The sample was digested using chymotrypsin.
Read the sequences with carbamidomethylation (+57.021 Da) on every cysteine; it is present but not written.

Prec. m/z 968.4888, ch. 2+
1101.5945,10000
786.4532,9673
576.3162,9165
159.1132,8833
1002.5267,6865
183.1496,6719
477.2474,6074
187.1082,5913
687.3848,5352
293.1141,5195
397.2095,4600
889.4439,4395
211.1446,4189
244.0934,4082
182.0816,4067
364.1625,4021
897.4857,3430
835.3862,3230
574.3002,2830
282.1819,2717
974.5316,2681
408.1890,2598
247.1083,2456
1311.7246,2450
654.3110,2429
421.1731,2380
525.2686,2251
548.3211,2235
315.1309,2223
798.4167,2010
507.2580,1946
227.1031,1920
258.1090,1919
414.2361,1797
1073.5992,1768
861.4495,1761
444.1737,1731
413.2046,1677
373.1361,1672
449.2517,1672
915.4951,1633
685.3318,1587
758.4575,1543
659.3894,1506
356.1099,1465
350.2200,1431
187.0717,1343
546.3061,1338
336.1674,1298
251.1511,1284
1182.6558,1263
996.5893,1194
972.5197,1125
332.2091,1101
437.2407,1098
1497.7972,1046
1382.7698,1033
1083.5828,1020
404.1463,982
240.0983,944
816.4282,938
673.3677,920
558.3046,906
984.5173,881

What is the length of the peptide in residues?
The peptide has 17 residues.

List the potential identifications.
SVEPLPEHLVPIADQEY, probability 0.99

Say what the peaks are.
| m/z | ion |
|---|---|
| 1101.5945 | b10 |
| 576.3162 | int. PEHLV |
| 159.1132 | a2 |
| 1002.5267 | b9 |
| 477.2474 | int. LPEH |
| 187.1082 | b2 |
| 687.3848 | int. PLPEHL |
| 293.1141 | y2-18 |
| 397.2095 | int. PIAD |
| 889.4439 | b8 |
| 182.0816 | y1 |
| 364.1625 | int. PEH |
| 835.3862 | y7 |
| 574.3002 | int. PLPEH |
| 282.1819 | int. PIA |
| 974.5316 | a9 |
| 1311.7246 | b12 |
| 654.3110 | int. PIADQE |
| 421.1731 | y3-18 |
| 525.2686 | int. PIADQ |
| 315.1309 | int. ADQ |
| 1073.5992 | a10 |
| 861.4495 | a8 |
| 444.1737 | int. ADQE |
| 413.2046 | b4 |
| 373.1361 | int. DQE |
| 350.2200 | int. HLV |
| 437.2407 | int. EPLP |
| 1497.7972 | b14 |
| 1382.7698 | b13 |
| 1083.5828 | b10-18 |
| 673.3677 | int. PEHLVP |
| 984.5173 | b9-18 |

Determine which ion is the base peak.
The m/z 1101.5945 peak is b10, meaning the first 10 residues (SVEPLPEHLV), charge 1+.

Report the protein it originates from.
Uncharacterized protein R144.12 (R144.12, Q629J5), residues 57 to 73.

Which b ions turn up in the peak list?
b2, b4, b8, b9, b10, b12, b13 and b14.